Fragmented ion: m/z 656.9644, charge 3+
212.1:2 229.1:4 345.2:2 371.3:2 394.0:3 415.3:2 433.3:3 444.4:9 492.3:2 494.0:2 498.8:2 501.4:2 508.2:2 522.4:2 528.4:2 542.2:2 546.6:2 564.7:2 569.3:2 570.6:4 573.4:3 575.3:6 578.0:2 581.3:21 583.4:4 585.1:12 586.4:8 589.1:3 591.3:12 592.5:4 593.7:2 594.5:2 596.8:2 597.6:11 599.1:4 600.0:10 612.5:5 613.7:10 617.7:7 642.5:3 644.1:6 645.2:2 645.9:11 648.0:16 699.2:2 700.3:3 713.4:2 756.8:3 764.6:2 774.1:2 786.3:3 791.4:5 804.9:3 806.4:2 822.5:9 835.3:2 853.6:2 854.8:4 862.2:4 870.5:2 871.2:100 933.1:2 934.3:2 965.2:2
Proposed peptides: {"NNPDEEANVVTPHT[+79.9663]PVR": 0.95}
Formula: C79H126N25O32P
Calculated mass: 1967.8738 Da
Error: -1.2 ppm
Share of listed intensity explained: 43%
From protein: Retinoblastoma-associated protein (Rb1, P13405)
Protein's organism: Mus musculus
Residues the ladder does not order: D4-E6, A7-V10, P12-R17
Peak labels: 229.1 b2; 444.4 y7^2; 581.3 y15^3; 591.3 y5-H3PO4 or y10-H2O^2; 699.2 b6; 786.3 y6; 822.5 y14^2; 871.2 y15^2

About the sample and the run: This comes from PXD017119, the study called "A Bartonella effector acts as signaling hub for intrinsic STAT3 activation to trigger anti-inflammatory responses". Source species: Mus musculus. Conditions of this sample: strain: JAWS II; extract: TiO2 phosphopeptide enrichment. MS instrument: LTQ Orbitrap Elite. Fragment masses are of low resolution, good to about 0.5 m/z.